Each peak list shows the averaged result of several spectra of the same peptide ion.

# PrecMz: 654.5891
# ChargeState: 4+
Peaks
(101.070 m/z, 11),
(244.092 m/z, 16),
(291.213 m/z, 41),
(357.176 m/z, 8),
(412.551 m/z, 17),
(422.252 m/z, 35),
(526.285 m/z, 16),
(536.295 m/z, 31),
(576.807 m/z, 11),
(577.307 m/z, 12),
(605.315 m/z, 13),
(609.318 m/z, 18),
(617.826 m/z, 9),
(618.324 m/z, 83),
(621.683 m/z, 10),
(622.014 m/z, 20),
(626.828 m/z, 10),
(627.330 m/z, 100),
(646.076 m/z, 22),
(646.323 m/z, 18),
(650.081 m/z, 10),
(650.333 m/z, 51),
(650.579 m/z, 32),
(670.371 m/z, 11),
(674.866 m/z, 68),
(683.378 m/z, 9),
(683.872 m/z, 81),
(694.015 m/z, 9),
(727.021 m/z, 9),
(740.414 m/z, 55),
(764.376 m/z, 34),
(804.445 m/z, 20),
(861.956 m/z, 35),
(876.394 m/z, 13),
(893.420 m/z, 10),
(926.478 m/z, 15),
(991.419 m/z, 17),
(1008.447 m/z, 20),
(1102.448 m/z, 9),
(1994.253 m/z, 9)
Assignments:
| m/z | ion |
|---|---|
| 101.070 | immonium Q |
| 244.092 | int QD |
| 291.213 | y1 |
| 357.176 | int LQD |
| 422.252 | y2 |
| 526.285 | b7²⁺ |
| 536.295 | y3 |
| 576.807 | b8²⁺ |
| 577.307 | b8²⁺ isotope |
| 618.324 | b9-H2O²⁺ |
| 627.330 | b9²⁺ |
| 650.081 | parent-H2O⁴⁺ |
| 650.333 | y4 |
| 674.866 | b10-H2O²⁺ |
| 683.872 | b10²⁺ |
| 740.414 | b11²⁺ |
| 764.376 | y5 |
| 804.445 | b12²⁺ |
| 861.956 | b13²⁺ |
| 876.394 | y6-NH3 |
| 893.420 | y6 |
| 926.478 | b14²⁺ |
| 991.419 | y7-NH3 |
| 1008.447 | y7 |
Match: [iTRAQ4plex]-FSK[iTRAQ4plex]DEGVTTILQDENNNMK[iTRAQ4plex] (near certain, 99%)
Mods: an iTRAQ 4-plex tag on the N-terminus, an iTRAQ 4-plex tag on K3 and an iTRAQ 4-plex tag on K19 | Elemental formula: C103[13C]9H183N28[15N]3O38S | Share of listed intensity explained: 78%

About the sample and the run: Taxonomy: Plasmodium falciparum. The method of fragmentation was HCD.